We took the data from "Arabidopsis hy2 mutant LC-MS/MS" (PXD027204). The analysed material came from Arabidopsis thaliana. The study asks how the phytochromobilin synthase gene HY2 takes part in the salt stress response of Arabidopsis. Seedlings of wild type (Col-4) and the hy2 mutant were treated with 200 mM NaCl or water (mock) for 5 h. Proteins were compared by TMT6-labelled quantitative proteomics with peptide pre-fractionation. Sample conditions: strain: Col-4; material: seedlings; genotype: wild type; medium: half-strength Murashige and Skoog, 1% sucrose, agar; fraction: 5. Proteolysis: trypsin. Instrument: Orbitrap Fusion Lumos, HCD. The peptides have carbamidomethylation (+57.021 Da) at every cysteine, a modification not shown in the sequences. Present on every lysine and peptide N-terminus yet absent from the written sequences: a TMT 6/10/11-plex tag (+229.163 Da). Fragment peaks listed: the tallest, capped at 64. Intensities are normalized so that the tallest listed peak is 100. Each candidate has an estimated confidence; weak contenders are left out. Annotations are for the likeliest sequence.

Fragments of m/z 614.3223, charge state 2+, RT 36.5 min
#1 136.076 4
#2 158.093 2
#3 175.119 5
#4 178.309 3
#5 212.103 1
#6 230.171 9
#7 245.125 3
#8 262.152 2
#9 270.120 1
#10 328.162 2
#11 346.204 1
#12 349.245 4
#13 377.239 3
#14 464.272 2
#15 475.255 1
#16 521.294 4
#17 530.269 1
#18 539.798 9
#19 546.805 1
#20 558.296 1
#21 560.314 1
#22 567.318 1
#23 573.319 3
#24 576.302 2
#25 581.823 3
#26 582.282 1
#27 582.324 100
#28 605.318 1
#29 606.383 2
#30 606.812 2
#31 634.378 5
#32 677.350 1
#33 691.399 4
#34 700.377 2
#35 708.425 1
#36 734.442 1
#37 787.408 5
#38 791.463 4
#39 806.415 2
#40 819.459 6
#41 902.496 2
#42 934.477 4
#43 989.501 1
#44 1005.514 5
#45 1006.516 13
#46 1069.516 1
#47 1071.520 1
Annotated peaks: [(175.119, "y1 +R"), (262.152, "y2 +S"), (377.239, "b1 +F"), (464.272, "b2 +S"), (521.294, "b3 +G"), (634.378, "b4 +L"), (691.399, "b5 +G"), (819.459, "b6 +Q"), (158.093, "y1-NH3"), (245.125, "y2-NH3"), (530.269, "y5-CH4SO"), (700.377, "y7-CH4SO"), (787.408, "y8-CH4SO"), (902.496, "b7-CH4SO"), (349.245, "a1"), (606.383, "a4"), (791.463, "a6"), (582.324, "precursor-CH4SO++"), (605.318, "precursor-H2O++"), (230.171, "intact tag")]
ID: FSGLGQM[Oxidation]SR
ID confidence: very high, 99%
Chemical formula: C49[13C]4H87N14[15N]O16S | Precursor mass error: +1.6 ppm | Share of listed intensity explained: 70% | Bond coverage: 8 of 8 | Order taken from the database: none